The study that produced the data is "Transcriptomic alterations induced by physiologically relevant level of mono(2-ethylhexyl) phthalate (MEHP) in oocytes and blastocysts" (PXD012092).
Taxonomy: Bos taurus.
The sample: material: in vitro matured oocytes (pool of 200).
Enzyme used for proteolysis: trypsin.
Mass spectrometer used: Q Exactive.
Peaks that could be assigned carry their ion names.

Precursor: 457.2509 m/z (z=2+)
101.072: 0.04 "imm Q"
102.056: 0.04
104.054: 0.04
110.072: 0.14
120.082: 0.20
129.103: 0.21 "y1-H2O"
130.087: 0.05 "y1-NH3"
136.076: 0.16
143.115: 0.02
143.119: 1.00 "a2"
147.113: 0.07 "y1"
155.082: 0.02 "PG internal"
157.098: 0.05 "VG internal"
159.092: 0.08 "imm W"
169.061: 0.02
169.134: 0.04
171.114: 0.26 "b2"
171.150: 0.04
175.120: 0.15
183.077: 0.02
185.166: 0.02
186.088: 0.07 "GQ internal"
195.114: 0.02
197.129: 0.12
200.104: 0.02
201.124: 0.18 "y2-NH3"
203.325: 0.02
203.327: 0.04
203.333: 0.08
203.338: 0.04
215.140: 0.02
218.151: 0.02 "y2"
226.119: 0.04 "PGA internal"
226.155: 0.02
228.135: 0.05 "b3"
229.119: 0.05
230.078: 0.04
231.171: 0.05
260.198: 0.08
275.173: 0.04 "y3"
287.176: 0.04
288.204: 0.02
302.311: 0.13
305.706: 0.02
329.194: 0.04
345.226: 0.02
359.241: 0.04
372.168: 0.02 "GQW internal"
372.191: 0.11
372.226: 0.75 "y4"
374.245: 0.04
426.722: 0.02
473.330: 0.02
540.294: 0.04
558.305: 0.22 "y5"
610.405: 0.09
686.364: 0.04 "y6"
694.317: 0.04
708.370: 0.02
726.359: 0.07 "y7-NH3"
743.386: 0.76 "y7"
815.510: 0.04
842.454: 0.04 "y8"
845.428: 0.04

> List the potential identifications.
AVGQWPGAK
P(correct): 99%

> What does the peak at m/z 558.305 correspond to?
At m/z 558.305: y5, corresponding to the last 5 residues (WPGAK), charge 1+.

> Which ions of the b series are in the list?
b2 and b3.